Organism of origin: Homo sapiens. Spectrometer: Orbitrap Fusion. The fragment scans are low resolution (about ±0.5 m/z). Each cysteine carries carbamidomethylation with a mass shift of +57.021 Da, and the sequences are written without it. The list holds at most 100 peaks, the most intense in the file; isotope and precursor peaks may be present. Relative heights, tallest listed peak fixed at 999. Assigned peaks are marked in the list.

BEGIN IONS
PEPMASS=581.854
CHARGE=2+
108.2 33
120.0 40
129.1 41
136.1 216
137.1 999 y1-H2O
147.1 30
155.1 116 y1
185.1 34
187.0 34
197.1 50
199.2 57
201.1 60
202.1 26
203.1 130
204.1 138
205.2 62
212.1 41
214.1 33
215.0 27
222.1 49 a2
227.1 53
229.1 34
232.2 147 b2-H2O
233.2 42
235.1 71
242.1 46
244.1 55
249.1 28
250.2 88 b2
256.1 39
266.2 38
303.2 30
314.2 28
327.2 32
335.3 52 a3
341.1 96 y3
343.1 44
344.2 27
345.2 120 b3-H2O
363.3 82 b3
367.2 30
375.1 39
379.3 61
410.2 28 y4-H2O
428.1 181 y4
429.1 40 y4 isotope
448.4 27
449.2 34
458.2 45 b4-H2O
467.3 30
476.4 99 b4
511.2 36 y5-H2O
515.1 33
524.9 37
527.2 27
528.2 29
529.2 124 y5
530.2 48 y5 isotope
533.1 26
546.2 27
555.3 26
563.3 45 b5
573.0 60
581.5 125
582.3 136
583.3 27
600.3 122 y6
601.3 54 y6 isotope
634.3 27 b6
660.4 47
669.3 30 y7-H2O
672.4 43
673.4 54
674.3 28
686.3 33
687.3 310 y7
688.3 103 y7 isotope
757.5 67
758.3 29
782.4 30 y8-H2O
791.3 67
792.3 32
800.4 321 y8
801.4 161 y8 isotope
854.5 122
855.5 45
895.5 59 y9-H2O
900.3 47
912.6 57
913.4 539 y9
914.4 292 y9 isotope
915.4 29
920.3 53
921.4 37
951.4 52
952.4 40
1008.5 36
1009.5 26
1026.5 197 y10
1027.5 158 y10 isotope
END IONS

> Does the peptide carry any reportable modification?
Yes, report a heavy SILAC label on K1 and a heavy SILAC label on K11.

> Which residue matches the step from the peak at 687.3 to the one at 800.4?
That is a gap of 113.1, so it matches leucine or isoleucine (L/I) (residue mass 113.1).

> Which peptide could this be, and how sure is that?
#1 K(+8.01)LLLSATSGEK(+8.01), 0.99

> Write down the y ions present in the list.
y1, y3, y4, y5, y6, y7, y8, y9 and y10.

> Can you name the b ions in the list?
b2, b3, b4, b5 and b6.

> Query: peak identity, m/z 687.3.
Assignment for m/z 687.3: y7, i.e. the last 7 residues (SATSGEK), charge 1+.